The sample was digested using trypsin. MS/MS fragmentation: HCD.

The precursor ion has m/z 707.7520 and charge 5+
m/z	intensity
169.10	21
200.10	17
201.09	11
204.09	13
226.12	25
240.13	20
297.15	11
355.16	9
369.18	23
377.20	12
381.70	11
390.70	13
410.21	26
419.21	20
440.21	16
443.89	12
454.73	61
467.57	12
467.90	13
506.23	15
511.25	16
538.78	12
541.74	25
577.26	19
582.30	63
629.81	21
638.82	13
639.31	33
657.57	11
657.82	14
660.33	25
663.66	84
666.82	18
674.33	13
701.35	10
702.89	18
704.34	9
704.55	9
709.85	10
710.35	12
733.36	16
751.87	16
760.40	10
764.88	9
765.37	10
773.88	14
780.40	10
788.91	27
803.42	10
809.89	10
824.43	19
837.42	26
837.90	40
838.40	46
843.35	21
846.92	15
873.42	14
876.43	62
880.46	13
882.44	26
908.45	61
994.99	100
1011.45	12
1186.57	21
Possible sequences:
1. ARPAADPTGAPAAEAAQPQAQVAAHPEQTAPWTEK (90%)
Modifications: none
Chemical formula: C153H236N46O51
Monoisotopic mass: 3533.7288 Da
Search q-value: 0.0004
Fragment annotation: 169.10 (internal-PA) | 200.10 (internal-AQ) | 201.09 (internal-AE) | 226.12 (internal-QP) | 240.13 (internal-PAA) | 297.15 (internal-AQP) | 355.16 (internal-PEQ) | 369.18 (internal-PAAE) | 377.20 (y3) | 381.70 (b8-H2O^2) | 390.70 (b8^2) | 410.21 (b9-H2O^2) | 419.21 (b9^2) | 440.21 (internal-PAAEA) | 454.73 (b10^2) | 511.25 (internal-PAAEAA) | 538.78 (b12^2) | 582.30 (b6) | 629.81 (b14-H2O^2) | 638.82 (b14^2) | 660.33 (y5) | 663.66 (y18^3) | 674.33 (b15^2) | 704.34 (precursor-NH3^5) | 709.85 (b16^2) | 710.35 (b16^2 13C) | 733.36 (y13^2) | 764.88 (b17-H2O^2) | 765.37 (b17-NH3^2) | 773.88 (b17^2) | 780.40 (b8) | 837.42 (b9) | 838.40 (y15-NH3^2) | 846.92 (y15^2) | 876.43 (y25^3) | 880.46 (a10) | 882.44 (y16^2) | 908.45 (b10) | 994.99 (y18^2) | 1186.57 (y10)